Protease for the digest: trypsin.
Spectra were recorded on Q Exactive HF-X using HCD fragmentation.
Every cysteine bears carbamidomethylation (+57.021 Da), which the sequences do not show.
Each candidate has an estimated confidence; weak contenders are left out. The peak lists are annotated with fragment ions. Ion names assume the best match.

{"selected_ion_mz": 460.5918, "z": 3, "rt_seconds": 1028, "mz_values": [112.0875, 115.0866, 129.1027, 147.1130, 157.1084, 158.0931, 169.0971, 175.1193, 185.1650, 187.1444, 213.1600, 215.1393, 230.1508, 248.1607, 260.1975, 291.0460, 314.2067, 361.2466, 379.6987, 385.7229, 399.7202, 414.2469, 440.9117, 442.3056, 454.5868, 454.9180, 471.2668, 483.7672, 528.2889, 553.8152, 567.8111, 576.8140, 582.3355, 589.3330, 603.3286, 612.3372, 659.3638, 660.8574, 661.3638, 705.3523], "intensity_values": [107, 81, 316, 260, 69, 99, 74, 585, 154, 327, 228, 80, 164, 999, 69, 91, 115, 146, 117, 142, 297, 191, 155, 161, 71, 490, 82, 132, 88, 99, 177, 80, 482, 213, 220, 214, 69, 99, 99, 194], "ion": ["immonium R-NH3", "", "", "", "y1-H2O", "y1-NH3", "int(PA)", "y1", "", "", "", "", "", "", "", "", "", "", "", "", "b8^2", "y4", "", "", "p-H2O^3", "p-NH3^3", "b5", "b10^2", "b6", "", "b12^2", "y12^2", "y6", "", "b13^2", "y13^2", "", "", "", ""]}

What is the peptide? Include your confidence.
RATAAGNRPAPAAR, 99%

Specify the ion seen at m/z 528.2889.
Identity of m/z 528.2889: b6 - the first 6 residues (RATAAG), charge 1+.

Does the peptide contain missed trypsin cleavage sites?
Missed after R1; count 1.

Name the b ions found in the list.
b5, b6, b8, b10, b12 and b13.